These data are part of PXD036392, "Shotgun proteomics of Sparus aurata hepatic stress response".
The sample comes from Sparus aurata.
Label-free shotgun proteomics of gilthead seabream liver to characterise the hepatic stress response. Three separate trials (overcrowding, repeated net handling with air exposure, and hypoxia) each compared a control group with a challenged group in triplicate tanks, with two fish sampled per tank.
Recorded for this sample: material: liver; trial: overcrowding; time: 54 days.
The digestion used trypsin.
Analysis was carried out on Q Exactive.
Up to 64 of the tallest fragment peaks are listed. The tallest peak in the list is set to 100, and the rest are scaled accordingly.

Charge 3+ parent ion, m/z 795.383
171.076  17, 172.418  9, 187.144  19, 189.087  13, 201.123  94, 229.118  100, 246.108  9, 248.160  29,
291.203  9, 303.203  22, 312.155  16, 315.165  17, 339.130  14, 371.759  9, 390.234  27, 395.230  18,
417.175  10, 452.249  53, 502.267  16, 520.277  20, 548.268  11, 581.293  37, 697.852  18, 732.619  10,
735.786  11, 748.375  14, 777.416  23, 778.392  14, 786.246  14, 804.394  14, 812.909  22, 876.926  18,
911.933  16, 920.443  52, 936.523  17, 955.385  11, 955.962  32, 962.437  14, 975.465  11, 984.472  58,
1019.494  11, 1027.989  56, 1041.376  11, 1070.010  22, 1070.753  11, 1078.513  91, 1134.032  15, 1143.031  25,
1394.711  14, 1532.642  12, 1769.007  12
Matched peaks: 171.076 -> int. TS-H2O | 189.087 -> int. TS | 201.123 -> a2 | 229.118 -> b2 | 246.108 -> int. TSG | 303.203 -> y3 | 312.155 -> b3-H2O | 390.234 -> y4 | 697.852 -> y12^2+ | 748.375 -> y13^2+ | 876.926 -> y15^2+ | 911.933 -> y16-NH3^2+ | 920.443 -> y16^2+ | 936.523 -> y8 | 955.962 -> y17^2+ | 975.465 -> y18-H2O^2+ | 984.472 -> y18^2+ | 1027.989 -> y19^2+ | 1078.513 -> y20^2+ | 1134.032 -> y21-H2O^2+ | 1143.031 -> y21^2+
ID: VETSGASEQTSQQDRLNYSGVK
Confidence: 99%
Other contenders: none
Mods: none
Monoisotopic mass: 2383.1252 Da